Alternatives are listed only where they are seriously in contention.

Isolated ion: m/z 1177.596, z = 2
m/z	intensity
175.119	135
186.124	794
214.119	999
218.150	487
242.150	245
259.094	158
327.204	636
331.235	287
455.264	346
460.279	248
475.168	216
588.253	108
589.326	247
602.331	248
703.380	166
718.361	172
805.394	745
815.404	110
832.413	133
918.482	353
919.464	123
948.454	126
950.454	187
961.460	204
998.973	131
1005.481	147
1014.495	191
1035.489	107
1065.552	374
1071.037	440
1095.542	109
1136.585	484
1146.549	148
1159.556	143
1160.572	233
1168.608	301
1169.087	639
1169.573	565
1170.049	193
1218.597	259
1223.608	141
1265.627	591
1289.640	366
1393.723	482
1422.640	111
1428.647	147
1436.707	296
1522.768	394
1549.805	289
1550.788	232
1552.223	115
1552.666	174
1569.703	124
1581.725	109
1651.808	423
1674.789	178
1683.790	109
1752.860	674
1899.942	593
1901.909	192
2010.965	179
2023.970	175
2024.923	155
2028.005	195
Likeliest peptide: NVLQFTEEKEAFISEEEIAK
Confidence in the match: 99%
PTMs: none
Chemical formula: C105H164N24O37
Calculated monoisotopic mass: 2353.1689 Da
Share of listed intensity explained: 78%
Bonds covered: 17 of 19
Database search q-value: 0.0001
Protein match: Chromosome alignment-maintaining phosphoprotein 1 (CHAMP1, Q96JM3)
Residues: 681-700
Observed mass: 2353.177 Da
Stretches of unproven order: N1-V2, A19-K20
Identified fragments: 186.124 -> a2, 214.119 -> b2, 218.150 -> y2, 242.150 -> int LQ, 259.094 -> int EE, 327.204 -> b3, 331.235 -> y3, 455.264 -> b4, 460.279 -> y4, 475.168 -> int SEEE, 589.326 -> y5, 602.331 -> b5, 703.380 -> b6, 718.361 -> y6, 805.394 -> y7, 815.404 -> b7-NH3, 832.413 -> b7, 918.482 -> y8, 950.454 -> y16^2, 961.460 -> b8, 1005.481 -> y17-H2O^2, 1014.495 -> y17^2, 1065.552 -> y9, 1071.037 -> y18^2, 1095.542 -> b19-H2O^2, 1136.585 -> y10, 1169.087 -> precursor-NH3^2, 1218.597 -> b10, 1265.627 -> y11, 1289.640 -> b11, 1393.723 -> y12, 1436.707 -> b12, 1522.768 -> y13, 1549.805 -> b13, 1651.808 -> y14, 1752.860 -> y15, 1899.942 -> y16, 2010.965 -> y17-NH3, 2023.970 -> b17, 2028.005 -> y17

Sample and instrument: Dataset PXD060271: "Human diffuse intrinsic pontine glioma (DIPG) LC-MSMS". Species sampled: Homo sapiens. Recorded for this sample: material: cells; extract: anti-Flag immunoprecipitation. Proteolysis: trypsin. Acquired on Q Exactive HF with HCD.